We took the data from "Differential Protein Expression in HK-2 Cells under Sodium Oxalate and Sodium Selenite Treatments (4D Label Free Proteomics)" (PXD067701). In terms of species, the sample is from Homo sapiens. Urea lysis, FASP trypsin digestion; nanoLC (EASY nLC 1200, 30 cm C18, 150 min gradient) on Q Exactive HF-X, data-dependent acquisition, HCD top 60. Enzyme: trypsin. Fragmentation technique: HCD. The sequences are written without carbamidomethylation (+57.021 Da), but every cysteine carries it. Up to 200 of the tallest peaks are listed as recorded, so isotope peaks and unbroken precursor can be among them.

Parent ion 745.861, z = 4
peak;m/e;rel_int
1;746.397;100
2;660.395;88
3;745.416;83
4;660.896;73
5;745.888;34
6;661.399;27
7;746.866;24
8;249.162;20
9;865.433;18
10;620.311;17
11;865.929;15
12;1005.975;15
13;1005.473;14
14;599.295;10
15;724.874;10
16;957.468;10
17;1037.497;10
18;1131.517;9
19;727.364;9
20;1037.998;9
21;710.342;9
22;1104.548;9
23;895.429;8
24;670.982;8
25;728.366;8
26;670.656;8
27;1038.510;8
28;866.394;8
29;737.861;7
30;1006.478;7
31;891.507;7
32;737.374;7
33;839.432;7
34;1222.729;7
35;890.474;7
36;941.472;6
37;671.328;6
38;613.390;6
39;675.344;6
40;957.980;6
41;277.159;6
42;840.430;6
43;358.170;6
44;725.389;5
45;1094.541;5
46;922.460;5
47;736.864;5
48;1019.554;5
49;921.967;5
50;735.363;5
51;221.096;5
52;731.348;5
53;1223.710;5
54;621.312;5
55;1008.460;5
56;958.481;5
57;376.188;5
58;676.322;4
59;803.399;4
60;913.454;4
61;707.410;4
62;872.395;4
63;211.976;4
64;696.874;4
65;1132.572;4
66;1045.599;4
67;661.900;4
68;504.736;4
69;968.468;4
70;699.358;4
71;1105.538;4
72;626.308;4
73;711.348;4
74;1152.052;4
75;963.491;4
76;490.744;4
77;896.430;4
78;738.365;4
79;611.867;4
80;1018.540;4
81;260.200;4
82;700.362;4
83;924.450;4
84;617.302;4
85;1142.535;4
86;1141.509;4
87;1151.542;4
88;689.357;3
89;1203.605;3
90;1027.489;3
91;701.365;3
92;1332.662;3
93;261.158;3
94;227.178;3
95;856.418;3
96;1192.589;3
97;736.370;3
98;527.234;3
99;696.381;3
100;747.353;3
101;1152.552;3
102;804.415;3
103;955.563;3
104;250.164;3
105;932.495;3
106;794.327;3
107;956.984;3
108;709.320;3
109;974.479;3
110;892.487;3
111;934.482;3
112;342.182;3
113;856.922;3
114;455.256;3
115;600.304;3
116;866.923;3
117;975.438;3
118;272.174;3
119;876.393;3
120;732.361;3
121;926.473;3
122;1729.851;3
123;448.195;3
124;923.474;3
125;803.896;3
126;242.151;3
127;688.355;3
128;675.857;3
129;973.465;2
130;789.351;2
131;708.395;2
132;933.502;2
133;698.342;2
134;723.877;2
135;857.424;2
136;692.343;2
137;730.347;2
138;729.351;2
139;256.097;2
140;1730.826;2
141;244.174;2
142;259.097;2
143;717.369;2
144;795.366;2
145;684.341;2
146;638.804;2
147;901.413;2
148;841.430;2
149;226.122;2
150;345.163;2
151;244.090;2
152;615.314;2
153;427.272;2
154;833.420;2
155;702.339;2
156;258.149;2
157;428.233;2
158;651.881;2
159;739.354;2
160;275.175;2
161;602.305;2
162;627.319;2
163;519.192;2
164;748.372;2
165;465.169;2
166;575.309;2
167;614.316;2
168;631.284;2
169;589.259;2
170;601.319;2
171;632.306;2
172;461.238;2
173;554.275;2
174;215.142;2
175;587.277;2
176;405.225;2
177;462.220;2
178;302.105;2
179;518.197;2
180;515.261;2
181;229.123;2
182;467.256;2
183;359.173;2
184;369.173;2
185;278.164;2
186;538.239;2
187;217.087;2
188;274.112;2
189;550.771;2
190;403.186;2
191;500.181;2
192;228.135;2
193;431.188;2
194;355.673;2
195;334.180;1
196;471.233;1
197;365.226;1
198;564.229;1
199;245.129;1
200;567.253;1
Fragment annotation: 428.233 y4, 599.295 y6 +GN, 727.364 y7 +Q, 941.472 y9 +TI, 1104.548 y10 +Y, 1203.605 y11 +V, 602.305 y11++, 1332.662 y12 +E, 735.363 y13++ +H, 1729.851 y15 +PY, 865.433 y15++, 921.967 y16++ +L, 957.468 y17++ +A, 1037.497 y18++ +C, 1151.542 y20++ +DL, 277.159 b2 +IY, 334.180 b3 +G, 794.327 b7, 355.673 y7-NH3++, 924.450 y9-NH3, 856.418 y15-H2O++, 913.454 y16-NH3++, 1142.535 y20-H2O++, 249.162 a2, 345.163 int. LCA, 518.197 int. EDLC, 250.164 a2 iso1, 278.164 b2 iso1, 728.366 y7 iso1, 856.922 y15-H2O++ iso1, 857.424 y15-H2O++ iso2, 865.929 y15++ iso1, 1037.998 y18++ iso1, 1152.052 y20++ iso1, 1152.552 y20++ iso2
First choice: IYGSEEDLCALPYHEVYTIQGNSHGK - 99%
Molecular formula: C131H194N34O44S
Source protein: C-type mannose receptor 2 (MRC2, Q9UBG0)
Location: 160-185
Observed mass: 2979.415 Da